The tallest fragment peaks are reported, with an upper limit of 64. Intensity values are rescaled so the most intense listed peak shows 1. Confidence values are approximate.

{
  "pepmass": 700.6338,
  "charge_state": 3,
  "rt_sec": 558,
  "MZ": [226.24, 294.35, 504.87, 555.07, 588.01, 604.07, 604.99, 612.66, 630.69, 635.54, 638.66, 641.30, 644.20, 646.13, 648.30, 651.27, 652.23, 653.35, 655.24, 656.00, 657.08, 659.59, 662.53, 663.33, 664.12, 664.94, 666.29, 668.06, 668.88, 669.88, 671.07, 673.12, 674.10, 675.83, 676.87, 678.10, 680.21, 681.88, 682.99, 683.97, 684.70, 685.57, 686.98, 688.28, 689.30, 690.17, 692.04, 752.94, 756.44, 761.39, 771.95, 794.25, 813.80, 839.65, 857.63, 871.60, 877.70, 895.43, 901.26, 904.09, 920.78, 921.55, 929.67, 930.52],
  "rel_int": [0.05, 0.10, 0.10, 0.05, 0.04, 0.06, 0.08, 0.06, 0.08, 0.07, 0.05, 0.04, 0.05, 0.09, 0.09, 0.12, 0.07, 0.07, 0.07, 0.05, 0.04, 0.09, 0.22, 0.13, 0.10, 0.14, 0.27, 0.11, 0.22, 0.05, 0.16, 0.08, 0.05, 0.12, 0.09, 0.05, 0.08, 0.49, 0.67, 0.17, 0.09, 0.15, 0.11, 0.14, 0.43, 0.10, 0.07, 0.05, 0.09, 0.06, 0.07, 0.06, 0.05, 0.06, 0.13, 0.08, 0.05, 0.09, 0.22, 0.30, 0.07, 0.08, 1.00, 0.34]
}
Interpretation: NKGSSNC[+57.0215]EGGTHGYNNEFK
Match confidence: 99%
Modifications: carbamidomethylation on C7 | Molecular formula: C85H126N28O33S | Calculated monoisotopic mass: 2098.8763 Da | Precursor mass error: +1.6 ppm | Observed mass: 2098.880 Da
Identified fragments:
y2 294.35
y5 651.27
y7 871.60
y14²⁺ 813.80
y15²⁺ 857.63
y16²⁺ 901.26
y17²⁺ 929.67
b17²⁺ 904.09
y8²⁺ or y13³⁺ 504.87

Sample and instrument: The sample under study is from Rattus norvegicus. Neonatal rat cardiomyocytes were transfected with pre-miR-132 or a negative control miRNA to study how miR-132 overexpression changes the membrane proteome. The proteomic data support a larger study of antimiR-132 as a heart failure therapy. Recorded for this sample: material: neonatal rat cardiomyocytes, membrane protein fraction. Cleavage enzyme: trypsin. Instrument: Orbitrap Fusion Lumos. Fragment masses are of low resolution, good to about 0.5 m/z.